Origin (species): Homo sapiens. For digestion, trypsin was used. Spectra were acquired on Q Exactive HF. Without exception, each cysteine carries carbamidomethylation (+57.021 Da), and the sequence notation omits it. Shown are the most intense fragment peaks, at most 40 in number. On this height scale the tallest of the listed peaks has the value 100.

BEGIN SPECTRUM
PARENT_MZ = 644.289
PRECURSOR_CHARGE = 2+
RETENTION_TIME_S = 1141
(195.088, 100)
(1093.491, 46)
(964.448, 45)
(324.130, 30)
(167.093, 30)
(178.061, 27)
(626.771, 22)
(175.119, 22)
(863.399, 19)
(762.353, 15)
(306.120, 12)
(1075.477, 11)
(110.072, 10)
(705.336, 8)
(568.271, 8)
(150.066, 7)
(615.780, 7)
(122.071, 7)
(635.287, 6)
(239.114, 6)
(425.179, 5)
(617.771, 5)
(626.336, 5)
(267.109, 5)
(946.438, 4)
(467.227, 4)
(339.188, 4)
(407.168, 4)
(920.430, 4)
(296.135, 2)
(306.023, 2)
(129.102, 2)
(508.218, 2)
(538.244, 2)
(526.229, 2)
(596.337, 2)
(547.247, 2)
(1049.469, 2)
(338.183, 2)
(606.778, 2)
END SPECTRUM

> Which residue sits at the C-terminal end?
Arginine, symbol R.

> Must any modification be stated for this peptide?
Nope.

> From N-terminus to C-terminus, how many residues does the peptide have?
A total of 11 residues.

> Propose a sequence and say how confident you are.
GHETTGHTYER
Probability correct: 99%
Not ruled out: n/a

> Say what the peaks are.
- 110.07: imm. H
- 167.09: a2
- 175.12: y1
- 195.09: b2
- 239.11: internal HT
- 267.11: internal HE
- 296.14: a3
- 306.12: b3-H2O
- 324.13: b3
- 407.17: b4-H2O
- 425.18: b4
- 467.23: y3
- 508.22: b5-H2O
- 526.23: b5
- 538.24: y9-H2O++
- 547.25: y9++
- 568.27: y4
- 606.78: y10-H2O++
- 615.78: y10++
- 635.29: precursor-H2O++
- 705.34: y5
- 762.35: y6
- 863.40: y7
- 946.44: y8-H2O
- 964.45: y8
- 1075.48: y9-H2O
- 1093.49: y9

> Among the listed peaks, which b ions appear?
b2, b3, b4 and b5.

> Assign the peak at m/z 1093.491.
m/z 1093.491 = y9; the last 9 residues (ETTGHTYER), charge 1+.